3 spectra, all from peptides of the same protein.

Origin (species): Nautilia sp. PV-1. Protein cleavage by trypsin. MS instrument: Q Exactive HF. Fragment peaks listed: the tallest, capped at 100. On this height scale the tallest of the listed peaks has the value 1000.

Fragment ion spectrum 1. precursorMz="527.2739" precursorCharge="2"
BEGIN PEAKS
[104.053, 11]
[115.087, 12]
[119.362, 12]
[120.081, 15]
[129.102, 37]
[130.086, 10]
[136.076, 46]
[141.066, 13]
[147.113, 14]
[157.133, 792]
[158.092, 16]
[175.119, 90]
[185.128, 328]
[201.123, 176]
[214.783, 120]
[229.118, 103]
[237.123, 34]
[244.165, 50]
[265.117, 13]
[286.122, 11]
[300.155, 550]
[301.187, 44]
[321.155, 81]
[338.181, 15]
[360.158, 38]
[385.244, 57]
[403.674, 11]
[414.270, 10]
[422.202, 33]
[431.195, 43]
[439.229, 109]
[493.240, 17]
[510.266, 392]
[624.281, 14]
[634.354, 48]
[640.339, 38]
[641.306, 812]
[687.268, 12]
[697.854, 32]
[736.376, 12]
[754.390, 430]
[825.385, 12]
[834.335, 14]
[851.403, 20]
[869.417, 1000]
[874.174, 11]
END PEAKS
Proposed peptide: ALDIMATYR
Reliability: 99%
Marked peaks: 104.053 = imm M, 136.076 = imm Y, 157.133 = a2, 158.092 = y1-17, 175.119 = y1, 185.128 = b2, 201.123 = internal-LD-28, 229.118 = internal-LD, 237.123 = internal-TY-28, 265.117 = internal-TY, 300.155 = b3, 321.155 = y5^2, 338.181 = y2, 360.158 = internal-DIM, 422.202 = y3-17, 431.195 = internal-DIMA, 439.229 = y3, 493.240 = y4-17, 510.266 = y4, 624.281 = y5-17, 641.306 = y5, 736.376 = y6-18, 754.390 = y6, 851.403 = y7-18, 869.417 = y7

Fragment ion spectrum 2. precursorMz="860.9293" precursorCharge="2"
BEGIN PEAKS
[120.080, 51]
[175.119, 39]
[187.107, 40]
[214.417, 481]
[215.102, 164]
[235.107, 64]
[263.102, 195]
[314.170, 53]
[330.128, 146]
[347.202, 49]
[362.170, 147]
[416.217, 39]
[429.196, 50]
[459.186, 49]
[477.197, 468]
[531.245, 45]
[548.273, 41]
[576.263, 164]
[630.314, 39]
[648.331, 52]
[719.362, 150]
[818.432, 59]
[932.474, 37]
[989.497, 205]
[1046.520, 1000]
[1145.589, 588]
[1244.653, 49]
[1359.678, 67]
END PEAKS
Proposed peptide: FDVDVVGGNVATAEATR
Reliability: 99%
Marked peaks: 120.080 = imm F, 175.119 = y1, 187.107 = internal-DV-28, 215.102 = internal-DV, 235.107 = a2, 263.102 = b2, 314.170 = internal-VDV, 330.128 = internal-DVD, 347.202 = y3, 362.170 = b3, 429.196 = internal-DVDV, 459.186 = b4-18, 477.197 = b4, 548.273 = a5, 576.263 = b5, 630.314 = y6-18, 648.331 = y6, 719.362 = y7, 818.432 = y8, 932.474 = y9, 989.497 = y10, 1046.520 = y11, 1145.589 = y12, 1244.653 = y13, 1359.678 = y14

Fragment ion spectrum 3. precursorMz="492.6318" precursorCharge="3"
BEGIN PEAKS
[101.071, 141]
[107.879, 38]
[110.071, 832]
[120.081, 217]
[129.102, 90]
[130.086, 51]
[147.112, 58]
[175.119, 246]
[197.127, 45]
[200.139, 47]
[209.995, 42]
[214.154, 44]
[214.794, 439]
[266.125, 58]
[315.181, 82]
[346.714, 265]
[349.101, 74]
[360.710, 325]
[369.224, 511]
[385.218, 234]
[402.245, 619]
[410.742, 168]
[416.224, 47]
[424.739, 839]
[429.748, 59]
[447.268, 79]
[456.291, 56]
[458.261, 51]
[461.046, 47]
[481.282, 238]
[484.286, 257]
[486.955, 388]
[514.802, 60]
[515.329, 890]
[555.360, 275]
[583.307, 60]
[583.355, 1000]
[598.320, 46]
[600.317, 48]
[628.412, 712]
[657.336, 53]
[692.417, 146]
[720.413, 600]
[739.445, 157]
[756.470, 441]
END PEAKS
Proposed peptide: IRDVVHQLIGGLR
Reliability: 99%
Marked peaks: 101.071 = imm Q, 110.071 = imm H, 175.119 = y1, 266.125 = internal-HQ, 360.710 = b6^2, 385.218 = b3, 402.245 = y4, 416.224 = b7-17^2, 424.739 = b7^2, 447.268 = y8^2, 456.291 = a4, 481.282 = b8^2, 484.286 = b4, 486.955 = p-17^3, 515.329 = y5, 555.360 = a5, 583.355 = b5, 628.412 = y6, 692.417 = a6, 720.413 = b6, 739.445 = y7-17, 756.470 = y7

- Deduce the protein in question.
  Inosine-5'-monophosphate dehydrogenase (guaB, B9L902, Nautilia profundicola).

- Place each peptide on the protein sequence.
  ALDIMATYR (108-116), FDVDVVGGNVATAEATR (265-281), IRDVVHQLIGGLR (423-435).

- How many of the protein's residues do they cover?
  Coverage 8% (39/482 residues).